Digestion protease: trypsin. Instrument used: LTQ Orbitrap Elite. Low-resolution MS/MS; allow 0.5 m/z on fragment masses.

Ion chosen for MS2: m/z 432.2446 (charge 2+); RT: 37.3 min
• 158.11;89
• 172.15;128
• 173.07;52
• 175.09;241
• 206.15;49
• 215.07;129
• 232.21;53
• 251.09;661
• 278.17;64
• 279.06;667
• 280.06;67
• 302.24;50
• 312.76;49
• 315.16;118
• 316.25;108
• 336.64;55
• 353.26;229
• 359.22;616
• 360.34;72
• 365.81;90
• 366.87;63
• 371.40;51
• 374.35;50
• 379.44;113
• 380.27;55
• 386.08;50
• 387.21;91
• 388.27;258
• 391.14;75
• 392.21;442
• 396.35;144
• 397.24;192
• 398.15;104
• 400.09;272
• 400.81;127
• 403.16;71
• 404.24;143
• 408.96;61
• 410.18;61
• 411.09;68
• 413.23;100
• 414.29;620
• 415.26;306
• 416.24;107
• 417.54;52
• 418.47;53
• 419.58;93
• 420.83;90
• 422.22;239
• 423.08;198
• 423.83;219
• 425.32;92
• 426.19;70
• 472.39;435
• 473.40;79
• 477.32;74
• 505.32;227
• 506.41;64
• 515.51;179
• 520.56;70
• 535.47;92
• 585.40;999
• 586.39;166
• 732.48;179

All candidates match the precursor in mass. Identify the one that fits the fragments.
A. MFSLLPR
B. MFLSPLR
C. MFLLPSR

MFLLPSR, candidate C.

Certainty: high
Fragment assignments: [(158.11, "y(1)-NH3+"), (175.09, "y(1)+"), (251.09, "a(2)+"), (279.06, "b(2)+"), (359.22, "y(3)+"), (360.34, "y(3)+ isotope"), (374.35, "b(3)-H2O+"), (392.21, "b(3)+"), (472.39, "y(4)+"), (473.40, "y(4)+ isotope"), (477.32, "a(4)+"), (505.32, "b(4)+"), (506.41, "b(4)+ isotope"), (585.40, "y(5)+"), (586.39, "y(5)+ isotope"), (732.48, "y(6)+")]